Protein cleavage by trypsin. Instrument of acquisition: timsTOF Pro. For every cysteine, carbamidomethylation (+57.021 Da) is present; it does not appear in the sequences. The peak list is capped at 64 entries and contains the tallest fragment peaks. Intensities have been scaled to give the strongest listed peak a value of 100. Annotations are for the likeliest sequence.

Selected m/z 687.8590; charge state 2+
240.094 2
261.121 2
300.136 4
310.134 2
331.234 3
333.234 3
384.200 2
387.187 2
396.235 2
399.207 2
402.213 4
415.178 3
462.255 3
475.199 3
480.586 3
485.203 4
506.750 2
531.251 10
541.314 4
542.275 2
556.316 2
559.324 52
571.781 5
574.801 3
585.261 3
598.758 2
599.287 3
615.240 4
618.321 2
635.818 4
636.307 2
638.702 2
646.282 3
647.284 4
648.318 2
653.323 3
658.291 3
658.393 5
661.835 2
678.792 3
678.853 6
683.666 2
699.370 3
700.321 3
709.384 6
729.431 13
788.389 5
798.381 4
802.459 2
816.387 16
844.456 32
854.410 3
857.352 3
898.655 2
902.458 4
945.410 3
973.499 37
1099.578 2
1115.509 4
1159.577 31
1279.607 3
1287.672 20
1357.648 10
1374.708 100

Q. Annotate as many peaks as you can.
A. 300.14 internal-PMA | 331.23 y3 | 384.20 b3-H2O | 399.21 internal-AVPM | 402.21 b3 | 415.18 internal-EDAV | 531.25 b4 | 559.32 y5 | 571.78 y10-NH3^2 | 646.28 b5 | 658.39 y6 | 678.85 parent-H2O^2 | 729.43 y7 | 788.39 a7 | 798.38 b7-H2O | 816.39 b7 | 844.46 y8 | 973.50 y9 | 1115.51 b10 | 1159.58 y10 | 1287.67 y11 | 1374.71 parent

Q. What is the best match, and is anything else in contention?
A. SKWEDAVPMALK
Confidence in the match: 99%